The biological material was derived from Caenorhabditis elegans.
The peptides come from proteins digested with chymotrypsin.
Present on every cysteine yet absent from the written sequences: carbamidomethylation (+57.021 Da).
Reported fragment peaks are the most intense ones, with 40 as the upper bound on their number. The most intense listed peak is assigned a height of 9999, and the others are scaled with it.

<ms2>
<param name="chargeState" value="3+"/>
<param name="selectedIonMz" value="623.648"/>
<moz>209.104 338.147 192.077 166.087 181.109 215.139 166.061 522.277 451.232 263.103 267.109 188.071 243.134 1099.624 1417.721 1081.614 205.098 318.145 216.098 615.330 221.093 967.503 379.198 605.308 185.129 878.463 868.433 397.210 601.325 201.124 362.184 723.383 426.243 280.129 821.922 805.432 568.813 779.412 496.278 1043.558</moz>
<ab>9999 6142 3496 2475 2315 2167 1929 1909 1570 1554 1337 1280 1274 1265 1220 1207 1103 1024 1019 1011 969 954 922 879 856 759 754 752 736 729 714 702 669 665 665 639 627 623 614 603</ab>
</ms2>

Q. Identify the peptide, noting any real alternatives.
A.
1. AHEIATVGPHFKEATNF (confidence 99%)

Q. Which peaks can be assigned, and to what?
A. {"b2": 209.10, "b3": 338.15, "y1": 166.09, "a2": 181.11, "EI-CO internal": 215.14, "b4": 451.23, "y2-NH3": 263.10, "HE internal": 267.11, "EI internal": 243.13, "b13": 1417.72, "TN internal": 216.10, "b6-H2O": 605.31, "IA internal": 185.13, "TV internal": 201.12, "y2": 280.13, "y15-H2O 2+": 821.92, "b8": 779.41}

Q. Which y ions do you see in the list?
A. y1 and y2.

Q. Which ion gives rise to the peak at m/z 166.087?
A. m/z 166.087 = y1; the last residue (F), charge 1+.

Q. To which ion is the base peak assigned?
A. m/z 209.104 corresponds to b2, i.e. the first 2 residues (AH), charge 1+.